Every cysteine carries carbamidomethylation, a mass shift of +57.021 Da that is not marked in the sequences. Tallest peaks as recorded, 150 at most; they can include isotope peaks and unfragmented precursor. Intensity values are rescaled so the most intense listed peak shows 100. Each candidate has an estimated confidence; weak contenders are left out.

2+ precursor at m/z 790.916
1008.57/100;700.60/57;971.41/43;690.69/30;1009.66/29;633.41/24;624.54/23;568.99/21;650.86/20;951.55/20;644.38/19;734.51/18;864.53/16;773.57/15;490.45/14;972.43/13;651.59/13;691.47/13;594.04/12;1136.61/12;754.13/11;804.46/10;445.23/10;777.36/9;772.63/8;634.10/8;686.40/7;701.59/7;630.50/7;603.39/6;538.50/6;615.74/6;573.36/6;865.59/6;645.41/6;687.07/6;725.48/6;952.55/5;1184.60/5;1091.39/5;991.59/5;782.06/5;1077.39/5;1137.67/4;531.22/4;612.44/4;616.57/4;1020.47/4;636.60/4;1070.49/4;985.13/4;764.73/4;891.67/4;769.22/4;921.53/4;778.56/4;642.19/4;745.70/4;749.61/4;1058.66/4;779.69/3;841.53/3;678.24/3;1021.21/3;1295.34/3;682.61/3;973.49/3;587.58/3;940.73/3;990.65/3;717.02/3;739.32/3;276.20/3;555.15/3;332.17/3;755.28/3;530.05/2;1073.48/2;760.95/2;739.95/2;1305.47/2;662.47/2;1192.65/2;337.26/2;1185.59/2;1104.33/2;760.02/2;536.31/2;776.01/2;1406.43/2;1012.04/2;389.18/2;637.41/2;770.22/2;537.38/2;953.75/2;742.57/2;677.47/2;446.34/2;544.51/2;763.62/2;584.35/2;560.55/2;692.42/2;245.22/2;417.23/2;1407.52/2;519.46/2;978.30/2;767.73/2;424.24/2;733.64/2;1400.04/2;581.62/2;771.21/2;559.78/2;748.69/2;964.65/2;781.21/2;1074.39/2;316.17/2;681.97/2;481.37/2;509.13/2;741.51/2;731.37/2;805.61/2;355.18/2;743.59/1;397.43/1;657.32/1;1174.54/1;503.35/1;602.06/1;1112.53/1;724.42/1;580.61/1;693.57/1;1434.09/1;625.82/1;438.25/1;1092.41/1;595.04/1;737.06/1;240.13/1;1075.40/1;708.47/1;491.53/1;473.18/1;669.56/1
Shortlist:
  ISDEKGFNSITLTR: 0.99
Formula: C68H113N19O24
Theoretical neutral mass: 1579.8206 Da
Cleavages seen: 10 of 13
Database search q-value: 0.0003
Order taken from the database: S2-D3, N8-S9, T13-R14
Peak identities: [(1008.57, "y9"), (690.69, "y12(2+) or y6"), (1009.66, "y9 iso1"), (633.41, "y11(2+)"), (624.54, "y11-18(2+)"), (568.99, "y10(2+)"), (951.55, "y8"), (644.38, "b12-18(2+)"), (734.51, "y13(2+)"), (490.45, "y4"), (1136.61, "y10"), (804.46, "y7"), (445.23, "b4"), (777.36, "b7"), (603.39, "y5"), (573.36, "b5"), (952.55, "y8 iso1"), (991.59, "y9-17"), (1137.67, "y10 iso1"), (990.65, "y9-18"), (276.20, "y2"), (1073.48, "b10-18"), (1192.65, "b11"), (446.34, "b4 iso1"), (1074.39, "b10-18 iso1"), (805.61, "y7 iso1"), (491.53, "y4 iso1")]

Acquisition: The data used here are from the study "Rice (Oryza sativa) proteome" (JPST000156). The biological source of the sample is Oryza sativa. The sample: material: undifferentiated cultured cells; extract: tryptic digest. Enzymatic digestion was performed using trypsin. Note that the instrument was LTQ Orbitrap. Low-resolution MS/MS; allow 0.5 m/z on fragment masses.